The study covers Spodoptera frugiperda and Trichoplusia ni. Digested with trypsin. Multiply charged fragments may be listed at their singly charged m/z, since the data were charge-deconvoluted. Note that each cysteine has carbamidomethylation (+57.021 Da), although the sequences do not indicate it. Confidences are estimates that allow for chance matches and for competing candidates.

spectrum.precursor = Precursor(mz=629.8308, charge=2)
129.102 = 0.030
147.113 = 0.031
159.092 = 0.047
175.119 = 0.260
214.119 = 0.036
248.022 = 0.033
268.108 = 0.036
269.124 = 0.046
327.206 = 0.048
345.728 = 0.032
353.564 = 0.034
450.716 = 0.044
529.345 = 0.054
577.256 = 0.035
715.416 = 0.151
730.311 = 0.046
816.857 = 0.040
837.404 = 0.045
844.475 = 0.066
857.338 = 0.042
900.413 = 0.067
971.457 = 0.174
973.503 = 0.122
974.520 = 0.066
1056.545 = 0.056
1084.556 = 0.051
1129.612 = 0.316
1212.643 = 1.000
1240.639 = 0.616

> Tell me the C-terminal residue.
Arginine (R)

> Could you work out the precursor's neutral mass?
With 1.00728 as the proton mass, (m/z − 1.00728) × 2 = 1257.647 Da.

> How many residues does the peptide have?
A total of 10 residues.

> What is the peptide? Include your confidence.
EREEWVAAIR, probability 99%

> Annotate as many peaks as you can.
159.092	immonium W
175.119	y1+
269.124	b2-NH3+
450.716	b7++
529.345	y5+
715.416	y6+
730.311	b5+
844.475	y7+
900.413	b7+
971.457	b8+
973.503	y8+
1056.545	a9+
1084.556	b9+
1129.612	y9+